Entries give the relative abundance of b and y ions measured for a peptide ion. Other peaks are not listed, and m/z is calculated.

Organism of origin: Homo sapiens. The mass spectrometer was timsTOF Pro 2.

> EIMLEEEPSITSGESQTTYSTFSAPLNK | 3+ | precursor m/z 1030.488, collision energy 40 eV
- mz = 374.174 | i = 54 | assignment = b3
- mz = 471.293 | i = 54 | assignment = y4
- mz = 542.330 | i = 55 | assignment = y5
- mz = 616.301 | i = 6 | assignment = b5
- mz = 629.362 | i = 94 | assignment = y6
- mz = 665.338 | i = 100 | assignment = y12++
- mz = 745.344 | i = 31 | assignment = b6
- mz = 776.430 | i = 60 | assignment = y7
- mz = 865.915 | i = 75 | assignment = y16++
- mz = 874.386 | i = 62 | assignment = b7
- mz = 877.478 | i = 27 | assignment = y8
- mz = 964.510 | i = 72 | assignment = y9
- mz = 971.439 | i = 59 | assignment = b8
- mz = 1228.621 | i = 7 | assignment = y11

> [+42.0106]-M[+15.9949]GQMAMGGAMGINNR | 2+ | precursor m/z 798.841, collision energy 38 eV
- mz = 403.205 | i = 99 | assignment = y3
- mz = 516.289 | i = 68 | assignment = y4
- mz = 573.310 | i = 87 | assignment = y5
- mz = 704.351 | i = 78 | assignment = y6
- mz = 775.388 | i = 91 | assignment = y7
- mz = 832.409 | i = 82 | assignment = y8
- mz = 889.431 | i = 48 | assignment = y9
- mz = 1020.471 | i = 65 | assignment = y10
- mz = 1091.508 | i = 100 | assignment = y11

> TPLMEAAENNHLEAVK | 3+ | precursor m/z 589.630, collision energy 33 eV
- mz = 312.192 | i = 37 | assignment = b3
- mz = 317.218 | i = 27 | assignment = y3
- mz = 443.232 | i = 44 | assignment = b4
- mz = 462.749 | i = 61 | assignment = y8++
- mz = 527.270 | i = 38 | assignment = y9++
- mz = 559.345 | i = 43 | assignment = y5
- mz = 572.275 | i = 41 | assignment = b5
- mz = 598.307 | i = 54 | assignment = y11++
- mz = 643.312 | i = 37 | assignment = b6
- mz = 662.828 | i = 64 | assignment = y12++
- mz = 696.404 | i = 47 | assignment = y6
- mz = 725.835 | i = 36 | assignment = b13++
- mz = 728.348 | i = 40 | assignment = y13++
- mz = 761.354 | i = 49 | assignment = b14++
- mz = 784.891 | i = 100 | assignment = y14++
- mz = 810.447 | i = 47 | assignment = y7
- mz = 833.417 | i = 46 | assignment = y15++
- mz = 924.490 | i = 37 | assignment = y8
- mz = 1053.532 | i = 30 | assignment = y9
- mz = 1071.478 | i = 26 | assignment = b10
- mz = 1124.569 | i = 30 | assignment = y10
- mz = 1195.607 | i = 28 | assignment = y11
- mz = 1324.649 | i = 41 | assignment = y12

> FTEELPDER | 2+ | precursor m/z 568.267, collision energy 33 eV
- mz = 249.123 | i = 28 | assignment = b2
- mz = 304.162 | i = 41 | assignment = y2
- mz = 378.166 | i = 21 | assignment = b3
- mz = 419.188 | i = 19 | assignment = y3
- mz = 507.209 | i = 12 | assignment = b4
- mz = 516.241 | i = 100 | assignment = y4
- mz = 620.293 | i = 38 | assignment = b5
- mz = 629.325 | i = 46 | assignment = y5
- mz = 758.368 | i = 37 | assignment = y6
- mz = 887.411 | i = 67 | assignment = y7
- mz = 988.458 | i = 15 | assignment = y8

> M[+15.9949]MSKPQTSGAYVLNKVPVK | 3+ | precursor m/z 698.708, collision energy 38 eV
- mz = 246.181 | i = 34 | assignment = y2
- mz = 279.083 | i = 41 | assignment = b2
- mz = 343.234 | i = 15 | assignment = y3
- mz = 366.115 | i = 48 | assignment = b3
- mz = 399.266 | i = 55 | assignment = y7++
- mz = 442.302 | i = 34 | assignment = y4
- mz = 448.800 | i = 79 | assignment = y8++
- mz = 482.715 | i = 34 | assignment = b9++
- mz = 494.210 | i = 38 | assignment = b4
- mz = 518.234 | i = 45 | assignment = b10++
- mz = 530.332 | i = 40 | assignment = y9++
- mz = 570.397 | i = 28 | assignment = y5
- mz = 591.263 | i = 32 | assignment = b5
- mz = 599.765 | i = 43 | assignment = b11++
- mz = 649.299 | i = 31 | assignment = b12++
- mz = 684.440 | i = 100 | assignment = y6
- mz = 705.841 | i = 46 | assignment = b13++
- mz = 719.321 | i = 23 | assignment = b6
- mz = 762.863 | i = 36 | assignment = b14++
- mz = 797.524 | i = 53 | assignment = y7
- mz = 800.956 | i = 29 | assignment = y15++
- mz = 820.369 | i = 31 | assignment = b7
- mz = 826.910 | i = 26 | assignment = b15++
- mz = 876.445 | i = 74 | assignment = b16++
- mz = 896.593 | i = 21 | assignment = y8
- mz = 907.401 | i = 57 | assignment = b8
- mz = 908.520 | i = 42 | assignment = y17++
- mz = 964.423 | i = 18 | assignment = b9
- mz = 974.040 | i = 29 | assignment = y18++
- mz = 974.505 | i = 26 | assignment = b18++
- mz = 1035.460 | i = 41 | assignment = b10
- mz = 1059.656 | i = 22 | assignment = y9
- mz = 1130.693 | i = 44 | assignment = y10
- mz = 1187.715 | i = 30 | assignment = y11
- mz = 1198.523 | i = 18 | assignment = b11
- mz = 1297.592 | i = 24 | assignment = b12
- mz = 1410.676 | i = 17 | assignment = b13

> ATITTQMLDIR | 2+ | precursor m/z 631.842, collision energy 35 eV
- mz = 288.203 | i = 54 | assignment = y2
- mz = 387.224 | i = 43 | assignment = b4
- mz = 403.230 | i = 93 | assignment = y3
- mz = 516.314 | i = 35 | assignment = y4
- mz = 647.354 | i = 44 | assignment = y5
- mz = 747.371 | i = 40 | assignment = b7
- mz = 775.413 | i = 100 | assignment = y6
- mz = 876.461 | i = 82 | assignment = y7
- mz = 977.508 | i = 43 | assignment = y8
- mz = 1090.593 | i = 23 | assignment = y9
- mz = 1191.640 | i = 24 | assignment = y10

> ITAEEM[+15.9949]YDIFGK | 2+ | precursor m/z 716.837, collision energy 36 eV
- mz = 351.203 | i = 41 | assignment = y3
- mz = 415.219 | i = 46 | assignment = b4
- mz = 464.287 | i = 45 | assignment = y4
- mz = 544.261 | i = 36 | assignment = b5
- mz = 579.314 | i = 53 | assignment = y5
- mz = 742.377 | i = 100 | assignment = y6
- mz = 889.412 | i = 31 | assignment = y7
- mz = 969.387 | i = 59 | assignment = b8
- mz = 1018.455 | i = 57 | assignment = y8
- mz = 1147.498 | i = 93 | assignment = y9
- mz = 1218.535 | i = 35 | assignment = y10
- mz = 1319.582 | i = 21 | assignment = y11

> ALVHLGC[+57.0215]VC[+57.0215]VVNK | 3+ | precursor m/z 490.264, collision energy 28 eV
- mz = 459.293 | i = 81 | assignment = y4
- mz = 468.225 | i = 62 | assignment = y8++
- mz = 591.361 | i = 35 | assignment = b6
- mz = 593.297 | i = 87 | assignment = y10++
- mz = 642.831 | i = 100 | assignment = y11++
- mz = 751.392 | i = 74 | assignment = b7
- mz = 850.460 | i = 87 | assignment = b8
- mz = 935.444 | i = 50 | assignment = y8
- mz = 1048.528 | i = 51 | assignment = y9

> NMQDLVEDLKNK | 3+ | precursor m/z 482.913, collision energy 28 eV
- mz = 251.671 | i = 78 | assignment = y4++
- mz = 309.184 | i = 49 | assignment = y5++
- mz = 374.149 | i = 56 | assignment = b3
- mz = 389.251 | i = 74 | assignment = y3
- mz = 423.240 | i = 48 | assignment = y7++
- mz = 489.176 | i = 23 | assignment = b4
- mz = 502.335 | i = 57 | assignment = y4
- mz = 537.295 | i = 77 | assignment = y9++
- mz = 601.325 | i = 52 | assignment = y10++
- mz = 602.260 | i = 33 | assignment = b5
- mz = 617.362 | i = 44 | assignment = y5
- mz = 701.329 | i = 36 | assignment = b6
- mz = 746.404 | i = 100 | assignment = y6
- mz = 845.473 | i = 87 | assignment = y7
- mz = 1073.584 | i = 59 | assignment = y9

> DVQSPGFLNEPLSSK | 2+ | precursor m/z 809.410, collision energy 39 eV
- mz = 215.103 | i = 48 | assignment = b2
- mz = 321.177 | i = 28 | assignment = y3
- mz = 343.161 | i = 80 | assignment = b3
- mz = 430.193 | i = 72 | assignment = b4
- mz = 434.261 | i = 19 | assignment = y4
- mz = 527.246 | i = 32 | assignment = b5
- mz = 531.314 | i = 100 | assignment = y5
- mz = 584.267 | i = 32 | assignment = b6
- mz = 660.356 | i = 27 | assignment = y6
- mz = 731.336 | i = 22 | assignment = b7
- mz = 774.399 | i = 39 | assignment = y7
- mz = 844.420 | i = 17 | assignment = b8
- mz = 887.483 | i = 86 | assignment = y8
- mz = 1034.552 | i = 30 | assignment = y9
- mz = 1091.573 | i = 44 | assignment = y10
- mz = 1188.626 | i = 24 | assignment = y11
- mz = 1275.658 | i = 50 | assignment = y12

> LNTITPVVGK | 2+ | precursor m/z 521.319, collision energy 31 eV
- mz = 204.134 | i = 37 | assignment = y2
- mz = 228.134 | i = 28 | assignment = b2
- mz = 303.203 | i = 46 | assignment = y3
- mz = 329.182 | i = 34 | assignment = b3
- mz = 402.271 | i = 20 | assignment = y4
- mz = 442.266 | i = 24 | assignment = b4
- mz = 499.324 | i = 91 | assignment = y5
- mz = 543.314 | i = 27 | assignment = b5
- mz = 600.372 | i = 100 | assignment = y6
- mz = 713.456 | i = 62 | assignment = y7
- mz = 739.435 | i = 16 | assignment = b7
- mz = 814.503 | i = 72 | assignment = y8
- mz = 928.546 | i = 10 | assignment = y9